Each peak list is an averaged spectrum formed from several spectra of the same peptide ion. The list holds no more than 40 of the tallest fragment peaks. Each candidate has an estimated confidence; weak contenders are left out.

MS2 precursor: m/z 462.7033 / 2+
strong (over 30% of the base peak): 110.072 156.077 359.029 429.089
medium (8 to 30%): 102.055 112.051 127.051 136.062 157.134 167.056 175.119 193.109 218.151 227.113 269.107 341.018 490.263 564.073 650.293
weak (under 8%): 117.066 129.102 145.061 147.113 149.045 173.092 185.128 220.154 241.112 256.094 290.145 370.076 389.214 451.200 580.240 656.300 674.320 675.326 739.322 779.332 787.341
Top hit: HMTADAAAH
Reliability: 99%
PTMs: none
Monoisotopic mass: 923.3919 Da
Cleavages seen: 4 of 8
From protein: Phosphoenolpyruvate-protein phosphotransferase (ptsI, P08839)
Location: 97-105
Organism: Escherichia coli
Order not fixed by the main ion series: T3-A7
Annotation: 110.072: imm(H); 156.077: y(1)+; 227.113: y(2)+; 241.112: a(2)+; 269.107: b(2)+; 656.300: y(7)+; 787.341: y(8)+

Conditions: Sampled organism(s): Escherichia coli. Method used for fragmentation: HCD.